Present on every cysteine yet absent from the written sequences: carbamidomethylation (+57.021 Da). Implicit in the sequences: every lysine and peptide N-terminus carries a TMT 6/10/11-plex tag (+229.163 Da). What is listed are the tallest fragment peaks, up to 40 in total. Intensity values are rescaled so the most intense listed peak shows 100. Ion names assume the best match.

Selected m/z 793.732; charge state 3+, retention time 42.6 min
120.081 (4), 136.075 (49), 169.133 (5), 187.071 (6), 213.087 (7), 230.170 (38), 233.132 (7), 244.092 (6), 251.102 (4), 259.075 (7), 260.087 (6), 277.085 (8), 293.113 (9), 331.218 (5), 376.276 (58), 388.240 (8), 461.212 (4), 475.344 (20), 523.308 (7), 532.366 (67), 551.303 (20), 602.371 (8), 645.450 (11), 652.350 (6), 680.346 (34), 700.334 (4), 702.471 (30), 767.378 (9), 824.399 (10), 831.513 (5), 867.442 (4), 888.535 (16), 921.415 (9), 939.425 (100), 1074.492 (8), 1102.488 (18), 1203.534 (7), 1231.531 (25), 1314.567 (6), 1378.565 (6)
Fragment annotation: 376.276 [y1], 475.344 [y2], 532.366 [y3], 645.450 [y4], 702.471 [y5], 831.513 [y6], 888.535 [y7], 331.218 [b1], 388.240 [b2], 551.303 [b3], 680.346 [b4], 767.378 [b5], 824.399 [b6], 939.425 [b7], 1102.488 [b8], 1231.531 [b9], 1378.565 [b10], 921.415 [b7-H2O], 1314.567 [b10-CH4SO], 523.308 [a3], 652.350 [a4], 1074.492 [a8], 1203.534 [a9], 187.071 [int. GE], 244.092 [int. GEG], 259.075 [int. EM[Oxidation]-H2O], 260.087 [int. SGD], 277.085 [int. EM[Oxidation]], 293.113 [int. YE], 136.075 [imm. Y], 230.170 [whole tag]
Putative peptide: TGYESGDYEM[Oxidation]LGEGLGVK (0.99)
Formula: C98[13C]8H165N21[15N]2O36S
Theoretical neutral mass: 2378.1717 Da
Cleavages seen: 17 of 17
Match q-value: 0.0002
Protein match: Dynactin subunit 2 (Dctn2, Q6AYH5)
Protein positions: 79-96
Protein's organism: Rattus norvegicus
Observed mass: 2378.174 Da
Order not shown by the fragments: none

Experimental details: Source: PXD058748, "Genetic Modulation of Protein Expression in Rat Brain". The sample was taken from Rattus norvegicus. Conditions of this sample: material: whole brain. enzyme=trypsin. Tandem mass spectra were obtained on Orbitrap Fusion by means of HCD fragmentation.